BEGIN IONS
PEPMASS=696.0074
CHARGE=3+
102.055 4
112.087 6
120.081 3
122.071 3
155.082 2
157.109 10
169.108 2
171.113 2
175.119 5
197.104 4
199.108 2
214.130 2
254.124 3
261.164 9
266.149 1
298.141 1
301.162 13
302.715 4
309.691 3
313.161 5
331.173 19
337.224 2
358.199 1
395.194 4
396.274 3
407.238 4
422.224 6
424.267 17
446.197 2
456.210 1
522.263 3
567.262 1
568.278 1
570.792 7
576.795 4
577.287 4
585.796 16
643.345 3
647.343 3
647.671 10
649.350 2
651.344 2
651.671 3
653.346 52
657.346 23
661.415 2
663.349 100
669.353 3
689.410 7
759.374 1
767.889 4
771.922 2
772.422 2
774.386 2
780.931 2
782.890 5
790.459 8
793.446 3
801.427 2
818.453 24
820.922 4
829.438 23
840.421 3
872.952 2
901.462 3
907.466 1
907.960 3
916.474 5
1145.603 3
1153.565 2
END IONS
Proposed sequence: RGPLPPAEPTEQIRDSS(ph)R
Estimated probability: 90%
Could also be: RGPLPPAEPTEQIRDS(ph)SR (10%)
Elemental formula: C84H141N28O32P
Calculated monoisotopic mass: 2085.0004 Da
Error: -0.0 ppm
Share of listed intensity explained: 64%
Bonds covered: 11 of 17
Protein: Translation initiation factor 4B (NCU00457, Q7RXY7)
Protein's organism: Neurospora crassa
Order taken from the database: R1-G2, P3-L4, P9-E11, Q12-R14
Annotated peaks (best match):
102.055: immonium E
112.087: immonium R-NH3
155.082: internal GP
157.109: y(1)-H2O
171.113: internal PT-CO
175.119: y(1)
197.104: b(2)-NH3
199.108: internal PT
214.130: b(2)
261.164: b(5)(2+)
266.149: internal PPA
298.141: internal PAE
309.691: b(6)(2+)
331.173: y(3)-H3PO4
358.199: y(6)-H3PO4(2+)
395.194: internal PPAE
396.274: a(4)
407.238: b(4)-NH3
422.224: y(7)-H3PO4(2+)
424.267: b(4)
446.197: y(4)-H3PO4
456.210: internal PTEQ
585.796: y(10)-H3PO4(2+)
661.415: a(7)
663.349: precursor-H3PO4(3+)
689.410: b(7)
771.922: b(14)(2+)
772.422: b(14)(2+) 13C
782.890: y(14)-H3PO4(2+)
790.459: a(8)
801.427: b(8)-NH3
818.453: b(8)
820.922: b(15)-NH3(2+)
829.438: b(15)(2+)
872.952: b(16)(2+)
907.466: b(17)-H3PO4(2+)
916.474: y(17)-H3PO4(2+)
1145.603: b(11)

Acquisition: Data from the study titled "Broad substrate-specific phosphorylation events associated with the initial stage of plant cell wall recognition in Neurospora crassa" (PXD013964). The sample was prepared from Neurospora crassa. Experimental condition: strain: FGSC 2489; genotype: wild type; medium: Vogel's salts, pre-grown on 2% sucrose; treatment: glucomannodextrins; dose: 2 mM; time: 2 minute; extract: IMAC phosphopeptide enrichment. Proteolytic enzyme: trypsin. The spectra were recorded on Q Exactive.